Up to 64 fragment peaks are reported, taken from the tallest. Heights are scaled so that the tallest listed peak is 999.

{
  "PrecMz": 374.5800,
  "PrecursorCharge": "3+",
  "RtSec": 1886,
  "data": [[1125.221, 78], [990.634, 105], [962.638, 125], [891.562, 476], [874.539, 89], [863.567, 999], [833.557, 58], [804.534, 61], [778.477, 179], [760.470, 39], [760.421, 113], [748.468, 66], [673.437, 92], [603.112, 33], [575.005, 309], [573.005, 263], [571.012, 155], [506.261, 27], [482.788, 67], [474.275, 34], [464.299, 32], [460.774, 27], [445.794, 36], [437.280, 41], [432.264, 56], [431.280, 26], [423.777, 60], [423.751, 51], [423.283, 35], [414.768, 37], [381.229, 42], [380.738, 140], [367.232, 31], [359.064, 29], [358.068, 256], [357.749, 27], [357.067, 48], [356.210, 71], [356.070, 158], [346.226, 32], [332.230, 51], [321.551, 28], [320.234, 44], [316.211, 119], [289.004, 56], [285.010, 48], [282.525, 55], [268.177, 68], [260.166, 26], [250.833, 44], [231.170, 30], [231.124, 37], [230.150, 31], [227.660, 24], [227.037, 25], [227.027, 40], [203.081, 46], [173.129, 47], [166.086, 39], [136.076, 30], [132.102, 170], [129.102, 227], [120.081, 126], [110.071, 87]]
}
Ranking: {"RRLKHSLVL": "98%"}
PTMs: none
Formula: C50H92N18O11
Mass error: -1.0 ppm
Share of listed intensity explained: 44%
Cleavages seen: 4 of 8
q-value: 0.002
Protein match: Coagulation factor V (F5, P12259)
Protein's organism: Homo sapiens
Stretches of unproven order: R1-H5
Annotation:
110.071	imm(H)
132.102	y1
231.170	y2
346.226	b5^2+
380.738	b6-H2O^2+
381.229	b6-NH3^2+
431.280	y4
437.280	b7-H2O^2+
673.437	b5-H2O
760.470	b6-H2O
778.477	b6
863.567	a7
874.539	b7-NH3
891.562	b7
962.638	a8
990.634	b8

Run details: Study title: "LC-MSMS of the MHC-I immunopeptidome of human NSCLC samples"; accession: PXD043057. The sample was obtained from Homo sapiens. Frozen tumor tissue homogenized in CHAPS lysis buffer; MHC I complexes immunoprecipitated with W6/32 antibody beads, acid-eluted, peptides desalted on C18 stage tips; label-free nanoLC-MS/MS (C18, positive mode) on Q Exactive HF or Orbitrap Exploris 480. Enzyme: none (no digestion step).